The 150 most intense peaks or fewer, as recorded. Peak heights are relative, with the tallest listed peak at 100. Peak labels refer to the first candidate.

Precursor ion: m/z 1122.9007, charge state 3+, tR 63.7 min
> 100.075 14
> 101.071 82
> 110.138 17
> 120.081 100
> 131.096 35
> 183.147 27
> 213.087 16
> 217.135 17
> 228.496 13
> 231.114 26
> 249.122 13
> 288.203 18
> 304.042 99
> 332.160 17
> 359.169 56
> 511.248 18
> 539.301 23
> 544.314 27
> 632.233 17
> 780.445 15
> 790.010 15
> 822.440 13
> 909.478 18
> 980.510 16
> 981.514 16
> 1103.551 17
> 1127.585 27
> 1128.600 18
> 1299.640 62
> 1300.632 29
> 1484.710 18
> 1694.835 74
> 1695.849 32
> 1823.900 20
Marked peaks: y2 at 288.20 | y4 at 539.30 | y6 at 780.45 | y7 at 909.48 | y8 at 980.51 | y9 at 1127.59 | y11 at 1299.64 | y13 at 1484.71 | y15 at 1694.84 | b2 at 249.12 | b2-H2O at 231.11 | b3-H2O at 359.17 | internal PD at 213.09 | internal PFS at 332.16 | internal PDAVGA at 511.25 | immonium Q at 101.07 | immonium F at 120.08 | y8 M+1 at 981.51 | y15 M+1 at 1695.85
Suggested sequence: FTQPFSLVNQPDAVGAPINAGDFAEQINHIR
Conf.: 90%
Other possibilities: -
Modifications: none
Calculated mass: 3365.6793 Da
Bonds covered: 10 of 30
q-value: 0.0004
Protein match: Membrane-bound lytic murein transglycosylase A (mltA, P0A936)
Taxon: Escherichia coli
Residues whose order the peaks leave open: F1-T2, Q3-A16, P17-I18, N19-A20, G21-D22, Q26-I27, N28-H29, I30-R31

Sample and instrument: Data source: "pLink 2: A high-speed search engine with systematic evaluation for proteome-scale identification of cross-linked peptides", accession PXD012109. Source organism: Escherichia coli. Sample conditions: material: periplasmic proteins; medium: M9 medium; mixed: unlabeled and 15N-labeled cells; fraction: 7. The sample was digested using trypsin. MS2 spectra: HCD, acquired on Q Exactive.